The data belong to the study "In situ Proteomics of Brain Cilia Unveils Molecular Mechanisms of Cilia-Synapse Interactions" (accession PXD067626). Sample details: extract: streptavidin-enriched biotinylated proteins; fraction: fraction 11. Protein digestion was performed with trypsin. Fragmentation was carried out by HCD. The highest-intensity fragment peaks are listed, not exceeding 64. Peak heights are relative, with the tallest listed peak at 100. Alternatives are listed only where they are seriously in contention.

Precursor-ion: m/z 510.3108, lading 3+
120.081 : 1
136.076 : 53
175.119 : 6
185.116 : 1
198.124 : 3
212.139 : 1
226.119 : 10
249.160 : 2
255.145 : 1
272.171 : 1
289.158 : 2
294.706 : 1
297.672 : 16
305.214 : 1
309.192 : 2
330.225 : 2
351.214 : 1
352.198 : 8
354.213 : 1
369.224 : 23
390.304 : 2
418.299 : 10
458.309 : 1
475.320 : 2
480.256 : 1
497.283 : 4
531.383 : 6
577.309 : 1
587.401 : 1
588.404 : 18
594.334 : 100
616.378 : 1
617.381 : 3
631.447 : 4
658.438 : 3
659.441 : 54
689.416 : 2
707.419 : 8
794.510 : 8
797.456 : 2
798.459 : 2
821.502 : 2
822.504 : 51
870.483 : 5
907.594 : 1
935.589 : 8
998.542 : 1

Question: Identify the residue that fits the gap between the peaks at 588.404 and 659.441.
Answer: A gap of 71.037 fits alanine (A), residue mass 71.037.

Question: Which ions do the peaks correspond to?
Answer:
mz,ion
175.12,y(1)+
272.17,y(2)+
369.22,y(3)+
185.12,y(3)++
497.28,y(4)+
594.33,y(5)+
297.67,y(5)++
707.42,y(6)+
354.21,y(6)++
870.48,y(7)+
998.54,y(9)+
418.30,b(1)+
531.38,b(2)+
588.40,b(3)+
659.44,b(4)+
822.50,b(5)+
935.59,b(6)+
255.15,y(2)-NH3+
351.21,y(3)-H2O+
352.20,y(3)-NH3+
480.26,y(4)-NH3+
577.31,y(5)-NH3+
289.16,y(5)-NH3++
390.30,a(1)+
631.45,a(4)+
794.51,a(5)+
907.59,a(6)+
198.12,internal PQ-CO
226.12,internal PQ
136.08,imm Y
305.21,intact tag

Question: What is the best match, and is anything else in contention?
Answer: (+304.21)-LIGAYLPQPPR
Assignment confidence: 0.99

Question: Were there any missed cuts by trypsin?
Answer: No, none.

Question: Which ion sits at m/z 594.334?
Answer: m/z 594.334 corresponds to y(5)+, i.e. the last 5 residues (PQPPR), charge 1+.

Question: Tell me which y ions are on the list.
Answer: y1, y2, y3, y4, y5, y6, y7 and y9.

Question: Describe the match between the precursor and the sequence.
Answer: m/z (calc) = 510.3105; error = +0.5 ppm.